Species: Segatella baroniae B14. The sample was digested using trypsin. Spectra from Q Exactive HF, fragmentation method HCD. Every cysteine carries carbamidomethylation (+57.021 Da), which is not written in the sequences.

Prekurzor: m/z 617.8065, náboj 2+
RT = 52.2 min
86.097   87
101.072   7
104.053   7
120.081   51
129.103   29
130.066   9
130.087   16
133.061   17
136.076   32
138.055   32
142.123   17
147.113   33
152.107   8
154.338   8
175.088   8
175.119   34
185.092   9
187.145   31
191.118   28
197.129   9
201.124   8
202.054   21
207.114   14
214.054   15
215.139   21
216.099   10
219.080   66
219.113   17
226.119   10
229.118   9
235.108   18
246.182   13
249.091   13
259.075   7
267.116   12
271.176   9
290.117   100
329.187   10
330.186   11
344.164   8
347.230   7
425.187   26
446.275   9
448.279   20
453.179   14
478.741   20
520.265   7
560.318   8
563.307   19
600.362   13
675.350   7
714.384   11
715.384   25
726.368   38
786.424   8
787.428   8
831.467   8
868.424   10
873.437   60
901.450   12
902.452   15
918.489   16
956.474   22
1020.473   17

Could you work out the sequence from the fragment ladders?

The precursor m/z of 617.8065 at charge 2+ translates to a neutral mass of 1233.598 Da.

The y series is read from the C-terminus and starts from water plus a proton (19.018):
y1 147.113: +128.095 = K
y2 246.182: +99.069 = V
y3 347.230: +101.048 = T
y4 448.279: +101.049 = T
y5 563.307: +115.028 = D
y6 726.368: +163.061 = Y
y7 873.437: +147.069 = F
y8 1020.473: +147.036 = M(+15.99)
From the last y ion up to MH+: 214.13 = possibly L/I + T (order not shown)

Combined: (214.13 Da)M[Oxidation]FYDTTVK. These steps give only the mass of each gap.

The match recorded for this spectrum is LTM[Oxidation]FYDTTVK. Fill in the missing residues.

214.13 = LT (calculated 214.132)
The peptide's calculated mass is 1233.595 Da.

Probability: 0.99
Peak labels: L/I immonium 86.097, M immonium 104.053, F immonium 120.081, y(1)-H2O 129.103, y(1)-NH3 130.087, Y immonium 136.076, y(1) 147.113, a(2) 187.145, b(2)-H2O 197.129, b(2) 215.139, y(2) 246.182, b(3)-H2O 344.164, y(3) 347.230, y(4) 448.279, y(5) 563.307, y(6) 726.368, y(7) 873.437, y(8)-CH4SO 956.474, y(8) 1020.473